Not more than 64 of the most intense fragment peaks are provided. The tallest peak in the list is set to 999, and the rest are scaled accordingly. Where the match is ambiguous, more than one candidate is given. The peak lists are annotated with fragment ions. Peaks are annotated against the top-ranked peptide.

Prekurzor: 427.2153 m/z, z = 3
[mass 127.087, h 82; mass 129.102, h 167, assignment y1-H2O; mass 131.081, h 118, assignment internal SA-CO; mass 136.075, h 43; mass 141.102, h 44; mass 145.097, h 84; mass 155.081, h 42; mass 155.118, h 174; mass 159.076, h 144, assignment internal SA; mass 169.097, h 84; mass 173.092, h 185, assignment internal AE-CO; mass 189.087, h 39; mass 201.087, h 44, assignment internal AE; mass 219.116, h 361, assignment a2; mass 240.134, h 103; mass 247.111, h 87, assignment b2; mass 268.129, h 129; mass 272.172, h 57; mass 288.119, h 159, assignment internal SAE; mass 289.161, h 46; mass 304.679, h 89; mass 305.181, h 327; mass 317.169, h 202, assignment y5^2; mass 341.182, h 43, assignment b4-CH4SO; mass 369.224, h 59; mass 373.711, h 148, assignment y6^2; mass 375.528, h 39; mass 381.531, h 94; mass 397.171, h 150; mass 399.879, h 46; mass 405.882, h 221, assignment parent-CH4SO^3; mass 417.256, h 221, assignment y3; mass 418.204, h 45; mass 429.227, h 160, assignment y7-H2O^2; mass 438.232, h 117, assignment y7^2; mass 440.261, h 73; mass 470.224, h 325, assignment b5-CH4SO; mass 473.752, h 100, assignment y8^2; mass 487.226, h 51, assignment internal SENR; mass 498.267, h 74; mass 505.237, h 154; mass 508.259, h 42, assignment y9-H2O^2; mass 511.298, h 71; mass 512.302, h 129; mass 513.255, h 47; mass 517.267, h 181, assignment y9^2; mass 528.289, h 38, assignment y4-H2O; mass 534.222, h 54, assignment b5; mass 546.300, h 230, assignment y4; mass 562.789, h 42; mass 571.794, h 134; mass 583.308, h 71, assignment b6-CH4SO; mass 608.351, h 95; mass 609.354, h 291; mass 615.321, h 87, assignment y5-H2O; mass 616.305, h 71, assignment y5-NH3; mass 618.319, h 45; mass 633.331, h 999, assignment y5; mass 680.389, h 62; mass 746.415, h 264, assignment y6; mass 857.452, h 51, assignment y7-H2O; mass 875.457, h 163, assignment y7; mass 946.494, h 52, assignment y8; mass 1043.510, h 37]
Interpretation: M[Oxidation]VSAEISENRK (0.99)
Modified residues: oxidation on M1 | Chemical formula: C51H90N16O20S | Precursor error: +0.2 ppm | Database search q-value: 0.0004 | Observed mass: 1278.624 Da

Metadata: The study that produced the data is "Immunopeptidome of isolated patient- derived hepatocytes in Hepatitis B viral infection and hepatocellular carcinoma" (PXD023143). Derived from Homo sapiens. The sample: extract: HLA-I bound peptides (immunoprecipitation). Peptides analyzed as is, no protease digest. The mass spectrometer used was Orbitrap Fusion Lumos, with HCD as the fragmentation method.